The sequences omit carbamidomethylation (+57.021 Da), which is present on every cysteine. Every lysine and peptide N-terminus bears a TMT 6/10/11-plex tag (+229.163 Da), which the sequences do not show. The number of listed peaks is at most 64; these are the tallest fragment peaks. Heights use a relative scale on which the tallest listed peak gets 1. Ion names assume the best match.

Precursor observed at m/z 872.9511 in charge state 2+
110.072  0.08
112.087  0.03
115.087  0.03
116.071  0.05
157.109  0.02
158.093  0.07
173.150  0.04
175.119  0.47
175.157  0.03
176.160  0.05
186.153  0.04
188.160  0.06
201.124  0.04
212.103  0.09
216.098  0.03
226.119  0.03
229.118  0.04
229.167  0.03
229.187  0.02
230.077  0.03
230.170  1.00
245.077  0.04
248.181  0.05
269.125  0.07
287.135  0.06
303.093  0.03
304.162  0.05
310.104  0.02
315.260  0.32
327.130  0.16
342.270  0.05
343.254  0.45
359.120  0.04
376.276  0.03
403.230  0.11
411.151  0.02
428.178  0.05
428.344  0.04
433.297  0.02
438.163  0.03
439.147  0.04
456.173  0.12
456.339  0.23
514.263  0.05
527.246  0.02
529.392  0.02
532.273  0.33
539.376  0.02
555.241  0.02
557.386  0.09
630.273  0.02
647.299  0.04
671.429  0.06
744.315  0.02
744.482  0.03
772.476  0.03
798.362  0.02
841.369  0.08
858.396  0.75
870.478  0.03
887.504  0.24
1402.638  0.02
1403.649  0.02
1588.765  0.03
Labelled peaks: 175.119 (y1+), 304.162 (y2+), 403.230 (y3+), 532.273 (y4+), 647.299 (y5+), 858.396 (y7+), 1402.638 (y12+), 343.254 (b1+), 456.339 (b2+), 557.386 (b3+), 671.429 (b4+), 772.476 (b5+), 887.504 (b6+), 157.109 (y1-H2O+), 158.093 (y1-NH3+), 287.135 (y2-NH3+), 514.263 (y4-H2O+), 630.273 (y5-NH3+), 744.315 (y6-NH3+), 841.369 (y7-NH3+), 539.376 (b3-H2O+), 870.478 (b6-NH3+), 315.260 (a1+), 428.344 (a2+), 529.392 (a3+), 744.482 (a5+), 201.124 (internal EV-CO), 212.103 (internal PN), 216.098 (internal TN), 229.118 (internal EV), 230.077 (internal ND), 245.077 (internal DE), 327.130 (internal DPN), 359.120 (internal NDE), 428.178 (internal NTDP), 456.173 (internal PNDE), 555.241 (internal PNDEV), 112.087 (Imm-R-NH3), 230.170 (tag ion), 1403.649 (y12+ isotope)
Call: ILTNTDPNDEVER
Estimated confidence: 99%
Other possibilities: n/a
Modifications: only the fixed ones | Elemental formula: C70[13C]4H122N19[15N]O28 | Intensity explained: 86% | Cleavages seen: 11 of 12 | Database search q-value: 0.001 | Observed mass: 1743.888 Da | Order not fixed by the main ion series: P7-N8

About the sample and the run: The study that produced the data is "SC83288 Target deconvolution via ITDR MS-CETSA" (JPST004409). Sample origin: Plasmodium falciparum. Protease: trypsin. Note that the data were acquired on Q Exactive with HCD fragmentation.